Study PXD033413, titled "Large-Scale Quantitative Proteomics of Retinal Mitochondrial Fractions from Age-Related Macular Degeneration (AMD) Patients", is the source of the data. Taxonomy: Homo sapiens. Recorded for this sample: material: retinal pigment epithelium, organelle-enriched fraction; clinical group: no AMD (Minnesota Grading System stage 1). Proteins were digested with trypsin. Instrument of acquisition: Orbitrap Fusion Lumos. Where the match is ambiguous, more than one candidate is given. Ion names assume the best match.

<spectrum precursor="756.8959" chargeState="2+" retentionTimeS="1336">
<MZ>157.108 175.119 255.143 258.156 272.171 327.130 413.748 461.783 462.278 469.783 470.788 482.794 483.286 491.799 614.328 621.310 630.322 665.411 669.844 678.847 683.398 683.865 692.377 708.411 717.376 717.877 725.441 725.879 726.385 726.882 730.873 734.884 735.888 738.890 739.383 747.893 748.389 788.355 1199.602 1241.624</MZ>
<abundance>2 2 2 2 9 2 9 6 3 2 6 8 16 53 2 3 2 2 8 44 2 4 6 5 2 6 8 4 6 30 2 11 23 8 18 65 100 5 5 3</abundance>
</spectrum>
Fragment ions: y1+ +R (175.119), y2+ +P (272.171), y6+ (725.441), y8++ +TR (491.799), y13++ (692.377), b8+ (788.355), b12+ (1241.624), b12++ (621.310), b13++ +P (669.844), y1-H2O+ (157.108), y2-NH3+ (255.143), y6-NH3+ (708.411), y8-H2O++ (482.794), y8-NH3++ (483.286), y13-NH3++ (683.865), b4-H2O+ (327.130), precursor-H2O++ (747.893), precursor-NH3++ (748.389), TR internal (258.156)
Interpretation: ESAGADTRPTVRPR
Probability: 90%
Runners-up: none
PTMs: none; Monoisotopic mass: 1511.7805 Da; Explained intensity: 61%; Protein: NADH dehydrogenase [ubiquinone] iron-sulfur protein 3, mitochondrial (NDUFS3, O75489); Protein's organism: Homo sapiens; Neutral mass: 1511.777 Da